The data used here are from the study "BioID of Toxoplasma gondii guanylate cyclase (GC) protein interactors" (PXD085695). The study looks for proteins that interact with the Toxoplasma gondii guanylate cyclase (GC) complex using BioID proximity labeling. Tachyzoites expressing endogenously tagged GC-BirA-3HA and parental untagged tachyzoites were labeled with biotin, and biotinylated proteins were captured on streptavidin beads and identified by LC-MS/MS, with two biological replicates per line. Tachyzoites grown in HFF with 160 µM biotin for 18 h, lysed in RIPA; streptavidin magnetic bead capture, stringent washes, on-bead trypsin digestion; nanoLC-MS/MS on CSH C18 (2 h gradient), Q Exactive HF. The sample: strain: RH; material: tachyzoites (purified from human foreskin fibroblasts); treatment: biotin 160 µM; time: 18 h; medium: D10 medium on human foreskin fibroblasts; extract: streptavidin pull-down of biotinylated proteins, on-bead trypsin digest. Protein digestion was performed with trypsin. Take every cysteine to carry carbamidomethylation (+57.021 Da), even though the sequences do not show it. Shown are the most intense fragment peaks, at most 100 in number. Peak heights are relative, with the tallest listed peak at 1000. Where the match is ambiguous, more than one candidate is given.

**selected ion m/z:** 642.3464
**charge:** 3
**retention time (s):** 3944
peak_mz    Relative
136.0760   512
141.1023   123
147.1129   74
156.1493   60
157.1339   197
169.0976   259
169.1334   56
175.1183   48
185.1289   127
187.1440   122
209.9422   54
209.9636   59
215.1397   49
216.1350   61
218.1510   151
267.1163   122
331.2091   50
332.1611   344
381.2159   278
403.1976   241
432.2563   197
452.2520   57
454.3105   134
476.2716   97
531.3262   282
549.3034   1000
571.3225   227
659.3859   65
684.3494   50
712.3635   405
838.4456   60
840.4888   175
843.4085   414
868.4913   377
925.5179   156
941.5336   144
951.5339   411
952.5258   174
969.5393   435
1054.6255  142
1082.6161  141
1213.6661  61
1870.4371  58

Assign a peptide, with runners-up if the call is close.
- IAIRPTSETIMYPAYAK, confident

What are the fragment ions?
* 549.3034 = y5
* 136.0760 = immonium Y
* 969.5393 = b9
* 843.4085 = y7
* 951.5339 = b9-H2O
* 712.3635 = y6
* 868.4913 = b8
* 332.1611 = int(YPA)
* 381.2159 = y3
* 169.0976 = int(PA)
* 403.1976 = int(PAYA)
* 157.1339 = a2
* 218.1510 = y2
* 1054.6255 = a10
* 1082.6161 = b10
* 454.3105 = b4
* 185.1289 = b2
* 141.1023 = int(PA-CO)
* 187.1440 = int(TI-CO)
* 476.2716 = b9-H2O^2
* 147.1129 = y1
* 1213.6661 = b11
* 452.2520 = y4
* 215.1397 = int(TI)

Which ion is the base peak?
The annotation at m/z 549.3034 is y5, which stands for the last 5 residues (PAYAK), charge 1+.